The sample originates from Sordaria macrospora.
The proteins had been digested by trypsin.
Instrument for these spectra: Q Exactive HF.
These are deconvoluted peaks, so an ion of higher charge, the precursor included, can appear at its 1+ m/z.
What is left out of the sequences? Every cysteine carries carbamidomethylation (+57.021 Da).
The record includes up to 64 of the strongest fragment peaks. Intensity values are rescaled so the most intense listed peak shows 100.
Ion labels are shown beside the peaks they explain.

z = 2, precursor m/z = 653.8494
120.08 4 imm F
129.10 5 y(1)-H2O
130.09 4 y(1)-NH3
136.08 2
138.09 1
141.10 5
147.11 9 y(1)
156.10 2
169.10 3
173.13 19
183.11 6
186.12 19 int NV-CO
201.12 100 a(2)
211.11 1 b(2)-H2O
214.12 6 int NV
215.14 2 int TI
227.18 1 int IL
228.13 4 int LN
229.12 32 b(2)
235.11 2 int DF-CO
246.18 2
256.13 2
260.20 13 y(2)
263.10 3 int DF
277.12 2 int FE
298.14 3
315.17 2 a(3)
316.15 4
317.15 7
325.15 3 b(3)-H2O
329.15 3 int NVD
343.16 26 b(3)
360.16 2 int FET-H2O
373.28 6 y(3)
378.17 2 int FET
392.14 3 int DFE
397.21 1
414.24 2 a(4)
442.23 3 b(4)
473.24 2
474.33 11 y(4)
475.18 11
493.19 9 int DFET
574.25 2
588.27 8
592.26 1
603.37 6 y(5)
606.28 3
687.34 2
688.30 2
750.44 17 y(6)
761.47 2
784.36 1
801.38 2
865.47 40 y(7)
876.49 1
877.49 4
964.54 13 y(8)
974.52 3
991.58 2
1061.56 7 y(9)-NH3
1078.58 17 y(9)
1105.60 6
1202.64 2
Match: DLNVDFETILK (prob. 0.99)
PTMs: none
Molecular formula: C59H95N13O20
Error: +2.0 ppm
Intensity explained: 77%
Backbone bonds with an ion: 9 of 10
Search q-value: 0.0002
Protein's organism: Sordaria macrospora
Measured neutral mass: 1305.684 Da
Residues whose order the peaks leave open: D1-L2